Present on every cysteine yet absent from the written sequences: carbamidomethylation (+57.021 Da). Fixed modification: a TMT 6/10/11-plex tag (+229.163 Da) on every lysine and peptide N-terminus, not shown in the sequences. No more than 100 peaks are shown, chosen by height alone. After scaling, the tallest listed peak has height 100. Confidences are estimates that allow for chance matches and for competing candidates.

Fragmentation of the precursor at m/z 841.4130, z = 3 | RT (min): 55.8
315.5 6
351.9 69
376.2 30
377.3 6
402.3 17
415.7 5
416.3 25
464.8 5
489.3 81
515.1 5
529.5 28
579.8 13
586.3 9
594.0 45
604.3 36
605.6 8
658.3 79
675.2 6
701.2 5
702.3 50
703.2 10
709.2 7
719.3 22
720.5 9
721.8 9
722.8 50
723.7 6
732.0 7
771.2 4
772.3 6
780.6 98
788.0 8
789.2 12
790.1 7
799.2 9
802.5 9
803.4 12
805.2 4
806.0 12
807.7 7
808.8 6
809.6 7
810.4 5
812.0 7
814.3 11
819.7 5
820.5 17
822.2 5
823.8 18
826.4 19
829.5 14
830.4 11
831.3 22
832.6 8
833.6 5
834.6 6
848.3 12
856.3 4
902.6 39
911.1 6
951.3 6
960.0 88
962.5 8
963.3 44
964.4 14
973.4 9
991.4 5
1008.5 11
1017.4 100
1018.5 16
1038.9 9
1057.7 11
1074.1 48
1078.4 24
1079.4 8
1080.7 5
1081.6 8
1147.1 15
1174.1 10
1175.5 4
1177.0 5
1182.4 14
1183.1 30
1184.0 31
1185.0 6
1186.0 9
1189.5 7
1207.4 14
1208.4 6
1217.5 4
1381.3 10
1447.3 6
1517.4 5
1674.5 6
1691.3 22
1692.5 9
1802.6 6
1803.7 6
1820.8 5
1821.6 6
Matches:
- KDEPEEEEDDEDDLK: very strong
Modified residues: only the fixed ones | Calculated monoisotopic mass: 2521.2164 Da | Mass error: +0.3 ppm | Matched intensity: 66% | Source protein: Serine/threonine-protein kinase WNK2 (Wnk2, Q3UH66) | Protein positions: 170-184 | Taxon: Mus musculus | Order taken from the database: K1-D2
Explained peaks: b(2)²⁺ 351.9, y(1) 376.2, y(1) M+1 377.3, b(3)²⁺ 416.3, b(4)²⁺ 464.8, y(2) 489.3, b(5)²⁺ 529.5, y(3)-H2O 586.3, b(6)²⁺ 594.0, y(3) or y(8)²⁺ 604.3, b(7)²⁺ 658.3, y(4)-H2O 701.2, b(2) 702.3, b(2) M+1 703.2, y(4) 719.3, b(8)²⁺ 722.8, b(9)-H2O²⁺ 771.2, b(9)²⁺ 780.6, y(11)-NH3²⁺ or y(11)-H2O²⁺ 789.2, a(3) 803.4, b(3)-NH3 814.3, b(3) or y(5)-NH3 831.3, y(5) 848.3, b(11)²⁺ 902.6, b(12)²⁺ 960.0, y(6) 963.3, y(6) M+1 964.4, b(13)-H2O²⁺ 1008.5, b(13)²⁺ 1017.4, b(14)²⁺ 1074.1, y(7) 1078.4, y(7) M+1 1079.4, y(8)-H2O 1189.5, y(8) 1207.4, y(8) M+1 1208.4

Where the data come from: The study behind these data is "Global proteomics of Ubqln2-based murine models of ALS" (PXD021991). Species in the dataset: Homo sapiens and Mus musculus. Experimental condition: material: hippocampus; tmt channels: Ubqln2 knockout and wild type littermates mixed; method: TMT10-plex SPS-MS3, Orbitrap Fusion; fraction: 4. Digestion protease: trypsin. Fragment ions were generated by CID. Fragments were measured at unit resolution, so match them within 0.5 m/z.